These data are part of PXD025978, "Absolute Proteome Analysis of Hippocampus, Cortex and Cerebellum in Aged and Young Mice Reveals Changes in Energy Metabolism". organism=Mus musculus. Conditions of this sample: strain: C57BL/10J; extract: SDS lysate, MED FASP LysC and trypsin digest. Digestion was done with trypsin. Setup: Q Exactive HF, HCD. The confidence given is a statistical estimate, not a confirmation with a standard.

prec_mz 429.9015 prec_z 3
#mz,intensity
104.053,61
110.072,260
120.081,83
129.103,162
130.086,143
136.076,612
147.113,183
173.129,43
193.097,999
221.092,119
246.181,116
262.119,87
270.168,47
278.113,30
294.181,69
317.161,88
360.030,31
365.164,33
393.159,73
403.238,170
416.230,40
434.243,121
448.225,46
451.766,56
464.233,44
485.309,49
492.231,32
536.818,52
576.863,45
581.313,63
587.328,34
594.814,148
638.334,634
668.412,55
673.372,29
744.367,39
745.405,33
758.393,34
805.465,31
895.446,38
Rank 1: VDRLMELHFK
Est. probability: 99%
Calculated monoisotopic mass: 1286.6805 Da; Explained intensity: 23%; Species: Mus musculus; Order not shown by the fragments: D2-M5, L7-H8
Marked peaks: y1 +K = 147.113 | y2 +F = 294.181 | y5 +ELH = 673.372 | y9^2 = 594.814 | b6 = 744.367 | y1-H2O = 129.103 | y1-NH3 = 130.086 | immonium M = 104.053 | immonium H = 110.072 | immonium F = 120.081
Further peaks fit a co-eluting peptide: GYGFGMVK (2+, m/z 429.71): b2 = 221.092 | y2 = 246.181 | b3 = 278.113 | y4 = 434.243 | y5 = 581.313 | y6 = 638.334